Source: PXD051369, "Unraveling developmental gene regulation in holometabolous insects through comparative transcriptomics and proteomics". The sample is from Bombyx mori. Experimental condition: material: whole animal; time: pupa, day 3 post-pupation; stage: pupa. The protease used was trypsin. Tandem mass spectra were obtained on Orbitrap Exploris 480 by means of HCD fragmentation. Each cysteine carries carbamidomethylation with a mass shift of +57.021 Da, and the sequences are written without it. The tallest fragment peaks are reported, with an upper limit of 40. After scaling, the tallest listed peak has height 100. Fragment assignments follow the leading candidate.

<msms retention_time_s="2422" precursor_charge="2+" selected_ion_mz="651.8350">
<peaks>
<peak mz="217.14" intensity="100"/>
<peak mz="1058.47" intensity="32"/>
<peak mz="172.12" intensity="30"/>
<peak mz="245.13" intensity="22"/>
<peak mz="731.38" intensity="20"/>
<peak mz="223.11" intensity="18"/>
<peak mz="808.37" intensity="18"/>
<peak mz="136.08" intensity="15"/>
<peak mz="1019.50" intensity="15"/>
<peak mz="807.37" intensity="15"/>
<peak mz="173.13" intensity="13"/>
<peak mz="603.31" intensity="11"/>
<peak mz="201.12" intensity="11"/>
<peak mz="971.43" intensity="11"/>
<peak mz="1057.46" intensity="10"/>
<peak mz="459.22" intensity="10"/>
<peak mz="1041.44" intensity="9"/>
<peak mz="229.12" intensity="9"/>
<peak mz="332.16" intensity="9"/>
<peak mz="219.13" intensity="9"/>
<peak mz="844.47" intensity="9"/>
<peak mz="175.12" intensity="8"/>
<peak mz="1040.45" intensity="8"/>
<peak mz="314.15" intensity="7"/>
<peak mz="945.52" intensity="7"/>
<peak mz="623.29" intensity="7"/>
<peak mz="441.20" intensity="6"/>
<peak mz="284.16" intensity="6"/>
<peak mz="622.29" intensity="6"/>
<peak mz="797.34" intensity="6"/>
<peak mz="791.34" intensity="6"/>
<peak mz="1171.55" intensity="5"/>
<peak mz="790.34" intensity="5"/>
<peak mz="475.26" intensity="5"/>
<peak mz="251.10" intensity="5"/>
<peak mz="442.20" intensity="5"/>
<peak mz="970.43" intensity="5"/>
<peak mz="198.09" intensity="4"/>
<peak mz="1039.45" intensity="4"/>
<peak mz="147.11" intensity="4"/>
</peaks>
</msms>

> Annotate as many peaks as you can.
175.12 y1 | 475.26 y4 | 731.38 y6 | 844.47 y7 | 945.52 y8 | 229.12 b2 | 441.20 b4-H2O | 201.12 a2

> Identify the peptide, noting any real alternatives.
- LDETIQQTAQR - confident

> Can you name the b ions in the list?
b2.

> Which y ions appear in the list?
y1, y4, y6, y7 and y8.

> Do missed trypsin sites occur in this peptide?
Missed cleavages: none.